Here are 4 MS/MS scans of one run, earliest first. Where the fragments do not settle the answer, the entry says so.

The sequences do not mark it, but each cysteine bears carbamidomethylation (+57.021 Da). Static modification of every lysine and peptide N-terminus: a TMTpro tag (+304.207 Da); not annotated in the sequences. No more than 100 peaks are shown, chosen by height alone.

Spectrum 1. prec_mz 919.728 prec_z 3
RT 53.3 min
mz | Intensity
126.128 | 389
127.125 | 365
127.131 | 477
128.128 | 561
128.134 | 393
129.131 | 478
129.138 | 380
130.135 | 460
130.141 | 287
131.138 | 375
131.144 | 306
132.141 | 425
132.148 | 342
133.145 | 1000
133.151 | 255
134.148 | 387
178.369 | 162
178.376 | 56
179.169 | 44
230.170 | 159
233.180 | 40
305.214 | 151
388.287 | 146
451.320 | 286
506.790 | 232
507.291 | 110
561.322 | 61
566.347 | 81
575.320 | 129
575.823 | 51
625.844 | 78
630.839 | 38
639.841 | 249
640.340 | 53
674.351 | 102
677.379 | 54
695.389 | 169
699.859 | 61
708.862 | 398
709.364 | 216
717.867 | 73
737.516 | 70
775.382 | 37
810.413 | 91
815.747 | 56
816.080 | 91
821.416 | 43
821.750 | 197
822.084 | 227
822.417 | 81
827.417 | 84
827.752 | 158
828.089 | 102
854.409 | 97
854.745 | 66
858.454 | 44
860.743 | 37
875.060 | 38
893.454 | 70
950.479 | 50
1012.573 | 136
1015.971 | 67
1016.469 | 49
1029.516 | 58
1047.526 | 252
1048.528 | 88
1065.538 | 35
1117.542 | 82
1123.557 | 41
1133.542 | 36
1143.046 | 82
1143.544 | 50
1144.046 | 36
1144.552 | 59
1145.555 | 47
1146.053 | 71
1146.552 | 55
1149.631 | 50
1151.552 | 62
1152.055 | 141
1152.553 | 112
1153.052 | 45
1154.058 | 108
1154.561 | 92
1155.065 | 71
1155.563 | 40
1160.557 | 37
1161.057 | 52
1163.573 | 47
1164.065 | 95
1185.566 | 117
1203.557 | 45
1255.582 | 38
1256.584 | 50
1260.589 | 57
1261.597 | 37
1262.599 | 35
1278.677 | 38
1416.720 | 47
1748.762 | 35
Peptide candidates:
  KCDHES(ph)S(ph)PGT(ph)DEDK | 0.99
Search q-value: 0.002
Taxon: Mus musculus
Precursor neutral mass: 2756.162 Da
Residues the ladder does not order: C2-D3, S6-T10
Ion assignments: tag reporter 133.145; tag reporter 128.128; tag reporter 129.131; tag reporter 127.131; tag reporter 130.135; tag reporter 132.141; tag reporter 128.134; tag reporter 126.128; tag reporter 134.148; tag reporter 129.138; tag reporter 131.138; tag reporter 127.125; tag reporter 132.148; tag reporter 131.144; tag reporter 130.141; y1 451.320; tag reporter 133.151; y7-H3PO4 1047.526; b5^2 639.841; b3^2 506.790; y3 695.389; whole tag 305.214; b3 1012.573; b4^2 575.320; b3^2 isotope 507.291; b6-H3PO4^2 674.351; y4 810.413; y7-H3PO4 isotope 1048.528; y2 566.347; b1 737.516; y5-H3PO4 893.454; y3-H2O 677.379; b5^2 isotope 640.340; b4^2 isotope 575.823; b4 1149.631; y6-H3PO4 950.479; b5-H2O^2 630.839; b5 1278.677

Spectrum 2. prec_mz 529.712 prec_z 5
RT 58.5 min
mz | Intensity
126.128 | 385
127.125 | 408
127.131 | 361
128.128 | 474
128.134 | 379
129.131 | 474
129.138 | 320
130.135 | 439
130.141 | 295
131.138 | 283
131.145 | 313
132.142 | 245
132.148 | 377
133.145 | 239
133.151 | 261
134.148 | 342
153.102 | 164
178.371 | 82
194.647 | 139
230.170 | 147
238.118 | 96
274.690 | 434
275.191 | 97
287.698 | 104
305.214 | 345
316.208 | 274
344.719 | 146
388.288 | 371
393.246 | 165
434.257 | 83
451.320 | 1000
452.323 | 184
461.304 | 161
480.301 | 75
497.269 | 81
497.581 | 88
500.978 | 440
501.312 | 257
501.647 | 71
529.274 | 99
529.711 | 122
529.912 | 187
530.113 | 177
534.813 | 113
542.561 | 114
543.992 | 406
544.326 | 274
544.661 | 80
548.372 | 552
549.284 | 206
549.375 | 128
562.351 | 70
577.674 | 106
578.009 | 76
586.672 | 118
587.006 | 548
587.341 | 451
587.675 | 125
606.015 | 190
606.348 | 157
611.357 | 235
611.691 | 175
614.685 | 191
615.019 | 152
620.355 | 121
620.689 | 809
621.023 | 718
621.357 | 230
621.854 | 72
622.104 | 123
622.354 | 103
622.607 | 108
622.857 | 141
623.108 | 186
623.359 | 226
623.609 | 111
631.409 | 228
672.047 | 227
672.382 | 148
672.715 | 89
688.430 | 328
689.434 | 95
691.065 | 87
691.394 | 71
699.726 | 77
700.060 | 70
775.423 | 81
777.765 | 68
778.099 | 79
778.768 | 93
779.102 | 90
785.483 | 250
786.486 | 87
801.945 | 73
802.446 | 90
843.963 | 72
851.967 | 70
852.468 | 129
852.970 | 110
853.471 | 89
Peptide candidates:
  EDSKKEETPGT(-h2o)PK | 0.90
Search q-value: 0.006
Taxon: Mus musculus
Precursor neutral mass: 2643.524 Da
Residues the ladder does not order: S3-K4
Ion assignments: y1 451.320; b8^3 620.689; b8^3 isotope 621.023; y2 548.372; b7^3 587.006; tag reporter 129.131; tag reporter 128.128; b7^3 isotope 587.341; b5^3 500.978; tag reporter 130.135; y2^2 274.690; tag reporter 127.125; b6^3 543.992; tag reporter 126.128; tag reporter 128.134; tag reporter 132.148; tag reporter 127.131; whole tag 305.214; tag reporter 134.148; y4 688.430; tag reporter 129.138; tag reporter 131.145; tag reporter 130.141; tag reporter 131.138; b6^3 isotope 544.326; y3^2 316.208; tag reporter 133.151; b5^3 isotope 501.312; y5 785.483; tag reporter 132.142; tag reporter 133.145; b8^3 2nd isotope 621.357; y3 631.409; b10^3 672.047; b2 549.284; p^5 isotope 529.912; y1 isotope 452.323; p^5 2nd isotope 530.113; y5^2 393.246; b10^3 isotope 672.382; y4^2 344.719; y2 isotope 549.375; b7^3 2nd isotope 587.675; p^5 529.711; b4^2 534.813; y2^2 isotope 275.191; internal-PGT(-h2o) 238.118; y4 isotope 689.434; b10^3 2nd isotope 672.715; y5 isotope 786.486; b1 434.257; b6^3 2nd isotope 544.661; b11^3 699.726; b5^3 2nd isotope 501.647; internal-KEE 691.394; b11^3 isotope 700.060; internal-KE 562.351

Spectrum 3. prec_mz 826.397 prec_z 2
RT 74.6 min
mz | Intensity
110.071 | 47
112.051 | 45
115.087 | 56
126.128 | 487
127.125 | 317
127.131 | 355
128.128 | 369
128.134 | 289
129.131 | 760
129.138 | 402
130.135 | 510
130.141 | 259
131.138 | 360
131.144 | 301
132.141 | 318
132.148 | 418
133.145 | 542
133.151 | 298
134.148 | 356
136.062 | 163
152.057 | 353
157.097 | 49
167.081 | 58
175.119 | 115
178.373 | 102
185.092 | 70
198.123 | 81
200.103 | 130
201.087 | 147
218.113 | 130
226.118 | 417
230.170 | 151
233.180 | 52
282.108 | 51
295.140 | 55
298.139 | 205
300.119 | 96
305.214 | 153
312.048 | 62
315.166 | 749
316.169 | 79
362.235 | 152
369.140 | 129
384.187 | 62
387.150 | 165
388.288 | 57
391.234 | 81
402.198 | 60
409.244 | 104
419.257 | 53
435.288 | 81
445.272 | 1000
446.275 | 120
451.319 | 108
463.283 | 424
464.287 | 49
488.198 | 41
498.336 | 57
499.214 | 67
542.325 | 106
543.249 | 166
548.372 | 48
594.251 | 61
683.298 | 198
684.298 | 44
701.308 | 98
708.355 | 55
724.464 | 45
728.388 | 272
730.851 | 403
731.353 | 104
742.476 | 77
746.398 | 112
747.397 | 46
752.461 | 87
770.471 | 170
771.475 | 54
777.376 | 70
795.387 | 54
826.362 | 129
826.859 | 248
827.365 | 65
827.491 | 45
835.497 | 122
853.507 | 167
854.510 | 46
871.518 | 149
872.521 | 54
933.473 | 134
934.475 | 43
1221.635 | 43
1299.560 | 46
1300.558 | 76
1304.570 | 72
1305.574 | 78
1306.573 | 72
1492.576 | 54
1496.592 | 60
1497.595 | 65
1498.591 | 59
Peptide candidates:
  GTPPLTPSDS(ph)PQA | 0.80
  GTPPLTPS(ph)DSPQA | 0.10
Positional isomers that this scan does not fully resolve.
Taxon: Mus musculus
Precursor neutral mass: 1650.779 Da
Ion assignments (best match): b2-H2O 445.272; tag reporter 129.131; y3 315.166; tag reporter 133.145; tag reporter 130.135; tag reporter 126.128; b2 463.283; tag reporter 132.148; tag reporter 129.138; tag reporter 128.128; tag reporter 131.138; tag reporter 134.148; tag reporter 127.131; tag reporter 132.141; tag reporter 127.125; tag reporter 131.144; tag reporter 133.151; tag reporter 128.134; tag reporter 130.141; y3-NH3 298.139; y7-H3PO4 683.298; b5 770.471; b6-H2O 853.507; whole tag 305.214; b1 362.235; b6 871.518; y2-NH3 201.087; y2 218.113; y2-H2O 200.103; b2-H2O isotope 446.275; b3-H2O 542.325; internal-TPPL 409.244; internal-PSD 300.119; b5-H2O 752.461; a2 435.288; y3 isotope 316.169; a5 742.476; y5-H3PO4 499.214; y4-H3PO4 384.187; b6 isotope 872.521; b5 isotope 771.475; internal-PSD-H2O 282.108; b2 isotope 464.287; b6-H2O isotope 854.510; y7-H3PO4 isotope 684.298

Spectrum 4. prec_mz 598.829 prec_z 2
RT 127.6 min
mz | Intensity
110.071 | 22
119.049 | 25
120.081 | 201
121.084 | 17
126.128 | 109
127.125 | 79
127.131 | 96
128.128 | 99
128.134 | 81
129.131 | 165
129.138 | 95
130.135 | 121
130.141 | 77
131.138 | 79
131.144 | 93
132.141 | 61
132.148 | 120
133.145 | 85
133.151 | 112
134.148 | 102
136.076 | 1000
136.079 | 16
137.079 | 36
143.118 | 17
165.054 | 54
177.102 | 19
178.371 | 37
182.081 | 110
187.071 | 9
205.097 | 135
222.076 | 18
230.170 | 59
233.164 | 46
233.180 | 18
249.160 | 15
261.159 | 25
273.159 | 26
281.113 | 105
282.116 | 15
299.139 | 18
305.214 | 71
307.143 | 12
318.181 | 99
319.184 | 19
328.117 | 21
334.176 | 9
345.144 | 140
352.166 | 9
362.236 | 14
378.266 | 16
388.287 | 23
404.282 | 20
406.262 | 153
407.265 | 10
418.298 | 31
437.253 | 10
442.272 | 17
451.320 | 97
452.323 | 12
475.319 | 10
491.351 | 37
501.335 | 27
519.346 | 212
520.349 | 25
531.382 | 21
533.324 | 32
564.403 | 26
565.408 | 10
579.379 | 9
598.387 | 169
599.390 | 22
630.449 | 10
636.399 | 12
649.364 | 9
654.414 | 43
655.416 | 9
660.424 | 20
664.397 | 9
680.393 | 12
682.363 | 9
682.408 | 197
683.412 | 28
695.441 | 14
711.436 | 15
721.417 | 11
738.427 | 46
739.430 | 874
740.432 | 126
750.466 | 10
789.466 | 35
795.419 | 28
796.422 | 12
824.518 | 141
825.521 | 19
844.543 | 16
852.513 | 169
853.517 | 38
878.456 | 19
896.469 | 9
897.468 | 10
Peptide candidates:
  TLYGIYY | 0.99
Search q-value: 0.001
Taxon: Mus musculus
Precursor neutral mass: 1195.643 Da
Residues the ladder does not order: none
Ion assignments: imm(Y) 136.076; b4 739.430; b2 519.346; b3 682.408; b5 852.513; tag reporter 129.131; b1 406.262; a5 824.518; y2 345.144; b4 isotope 740.432; tag reporter 130.135; tag reporter 132.148; tag reporter 133.151; y1 182.081; tag reporter 126.128; tag reporter 134.148; tag reporter 128.128; tag reporter 127.131; tag reporter 129.138; tag reporter 131.144; tag reporter 133.145; tag reporter 128.134; tag reporter 131.138; tag reporter 127.125; tag reporter 130.141; whole tag 305.214; tag reporter 132.141; a3 654.414; b5 isotope 853.517; a2 491.351; imm(Y) isotope 137.079; b3 isotope 683.412; b2-H2O 501.335; b2 isotope 520.349; a5 isotope 825.521; a1 378.266; a4 711.436; b4-H2O 721.417; b1 isotope 407.265; internal-LYG 334.176; a3 isotope 655.416; b3-H2O 664.397

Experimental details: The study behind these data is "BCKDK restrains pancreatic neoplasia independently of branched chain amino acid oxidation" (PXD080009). This sample is of Mus musculus origin. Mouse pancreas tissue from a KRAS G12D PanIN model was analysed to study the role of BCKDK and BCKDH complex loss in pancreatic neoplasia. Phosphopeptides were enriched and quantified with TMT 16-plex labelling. Sample conditions: material: pancreas tissue; extract: phosphopeptide enrichment (Fe-NTA). Digestion: trypsin. Instrument and fragmentation method: Orbitrap Fusion Lumos, HCD.